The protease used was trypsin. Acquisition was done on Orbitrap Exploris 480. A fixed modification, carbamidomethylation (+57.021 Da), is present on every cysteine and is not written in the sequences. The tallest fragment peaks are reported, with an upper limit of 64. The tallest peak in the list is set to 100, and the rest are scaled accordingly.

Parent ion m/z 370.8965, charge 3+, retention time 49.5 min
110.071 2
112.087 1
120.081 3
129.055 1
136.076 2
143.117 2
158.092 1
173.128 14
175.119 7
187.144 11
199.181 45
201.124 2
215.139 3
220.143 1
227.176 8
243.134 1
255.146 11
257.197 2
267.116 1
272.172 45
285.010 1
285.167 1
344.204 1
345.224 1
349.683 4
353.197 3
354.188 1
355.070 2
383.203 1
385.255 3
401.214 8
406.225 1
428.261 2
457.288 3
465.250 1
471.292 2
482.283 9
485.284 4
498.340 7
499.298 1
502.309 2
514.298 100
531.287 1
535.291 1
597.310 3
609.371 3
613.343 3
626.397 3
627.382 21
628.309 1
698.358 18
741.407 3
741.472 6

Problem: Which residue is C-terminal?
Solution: Arginine (R).

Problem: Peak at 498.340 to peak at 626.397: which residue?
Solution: Delta = 128.057; match: glutamine (Q) (residue mass 128.059).

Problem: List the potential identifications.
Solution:
  RQSIQILPR, probability 99%

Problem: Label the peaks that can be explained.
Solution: 112.087 -> R-17 immonium, 158.092 -> y1-17, 175.119 -> y1, 255.146 -> y2-17, 272.172 -> y2, 285.167 -> b2, 344.204 -> a3, 354.188 -> b3-18, 385.255 -> y3, 457.288 -> a4, 485.284 -> b4, 498.340 -> y4, 609.371 -> y5-17, 613.343 -> b5, 626.397 -> y5